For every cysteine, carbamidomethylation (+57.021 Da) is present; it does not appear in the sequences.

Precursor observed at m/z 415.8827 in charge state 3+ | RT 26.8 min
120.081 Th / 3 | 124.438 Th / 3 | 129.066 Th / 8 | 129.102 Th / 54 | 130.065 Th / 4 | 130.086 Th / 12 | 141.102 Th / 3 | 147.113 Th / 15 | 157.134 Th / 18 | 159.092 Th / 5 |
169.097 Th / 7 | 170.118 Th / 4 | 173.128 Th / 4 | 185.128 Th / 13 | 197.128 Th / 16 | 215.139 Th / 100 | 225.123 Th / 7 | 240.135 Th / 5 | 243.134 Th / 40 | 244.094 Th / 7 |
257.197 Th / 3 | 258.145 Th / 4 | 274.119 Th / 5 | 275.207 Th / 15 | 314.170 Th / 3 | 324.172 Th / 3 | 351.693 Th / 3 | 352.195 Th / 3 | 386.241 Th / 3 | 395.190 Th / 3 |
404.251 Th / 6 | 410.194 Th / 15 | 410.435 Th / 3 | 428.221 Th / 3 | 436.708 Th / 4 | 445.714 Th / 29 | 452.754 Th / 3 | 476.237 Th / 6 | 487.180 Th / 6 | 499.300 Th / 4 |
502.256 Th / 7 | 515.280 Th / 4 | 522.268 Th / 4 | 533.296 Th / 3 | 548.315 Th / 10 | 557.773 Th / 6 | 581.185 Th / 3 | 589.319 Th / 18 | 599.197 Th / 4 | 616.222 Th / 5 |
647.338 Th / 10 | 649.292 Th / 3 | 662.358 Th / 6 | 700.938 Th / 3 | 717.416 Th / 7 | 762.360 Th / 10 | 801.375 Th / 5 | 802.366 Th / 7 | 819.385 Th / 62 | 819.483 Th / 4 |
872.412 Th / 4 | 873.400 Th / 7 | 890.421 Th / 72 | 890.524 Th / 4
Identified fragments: {"y1 +K": 147.113, "y2 +K": 275.207, "y3 +E": 404.251, "y4 +E": 533.296, "y5 +N": 647.338, "y5(2+)": 324.172, "y6 +D": 762.360, "y7 +G": 819.385, "y7(2+)": 410.194, "y8 +A": 890.421, "y8(2+)": 445.714, "y9(2+) +I": 502.256, "b2 +IE": 243.134, "y1-H2O": 129.102, "y1-NH3": 130.086, "y2-H2O": 257.197, "y3-H2O": 386.241, "y4-H2O": 515.280, "y4-H2O(2+)": 258.145, "y7-H2O": 801.375, "y8-H2O": 872.412, "y8-NH3": 873.400, "y8-H2O(2+)": 436.708, "y10-H2O(2+)": 557.773, "b2-H2O": 225.123, "a2": 215.139, "AG internal": 129.066, "IA-CO internal": 157.134, "IA internal": 185.128, "NE internal": 244.094, "EIA internal": 314.170}
Peptide matches:
1) IEIAGDNEEKK	0.99
Modifications: none | Elemental formula: C52H88N14O21 | Mass error: +1.1 ppm | Matched intensity: 76% | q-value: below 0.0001 | Source protein: Zinc finger MYM-type protein 3 isoform X1 (LOC113499467, A0A7E5W553) | Protein's organism: Trichoplusia ni | Precursor neutral mass: 1244.626 Da

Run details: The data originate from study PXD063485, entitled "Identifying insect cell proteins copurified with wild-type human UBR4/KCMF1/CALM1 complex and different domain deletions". This sample is of Trichoplusia ni origin. Digestion was done with trypsin. How were the spectra acquired? On Orbitrap Exploris 480, using HCD.